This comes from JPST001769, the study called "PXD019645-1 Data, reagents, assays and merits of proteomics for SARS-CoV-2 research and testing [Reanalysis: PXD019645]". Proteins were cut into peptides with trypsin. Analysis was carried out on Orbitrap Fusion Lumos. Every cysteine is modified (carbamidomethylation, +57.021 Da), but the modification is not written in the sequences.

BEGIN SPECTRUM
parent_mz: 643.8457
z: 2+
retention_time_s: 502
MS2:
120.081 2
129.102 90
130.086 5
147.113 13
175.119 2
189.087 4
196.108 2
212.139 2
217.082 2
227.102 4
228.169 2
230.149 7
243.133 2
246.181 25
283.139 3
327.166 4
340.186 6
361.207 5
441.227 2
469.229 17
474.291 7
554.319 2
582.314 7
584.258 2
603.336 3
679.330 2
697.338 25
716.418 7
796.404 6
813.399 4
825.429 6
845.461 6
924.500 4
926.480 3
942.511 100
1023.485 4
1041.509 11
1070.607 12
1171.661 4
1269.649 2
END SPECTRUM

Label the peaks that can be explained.
942.511 → y8
129.102 → y1-H2O
246.181 → y2
697.338 → int PELEID
469.229 → int PELE
147.113 → y1
1070.607 → y9
1041.509 → b9
474.291 → y4
716.418 → y6
230.149 → int TK
582.314 → int PELEI
340.186 → int PEL
845.461 → y7
130.086 → y1-NH3
361.207 → y3
813.399 → b7
227.102 → int PE
1171.661 → y10
189.087 → a2
327.166 → b3-H2O
924.500 → y8-H2O
926.480 → b8
603.336 → y5
212.139 → int TK-H2O
217.082 → b2
228.169 → y2-H2O
243.133 → int EL

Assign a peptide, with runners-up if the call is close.
- DTKPELEIDVK (prob. 0.99)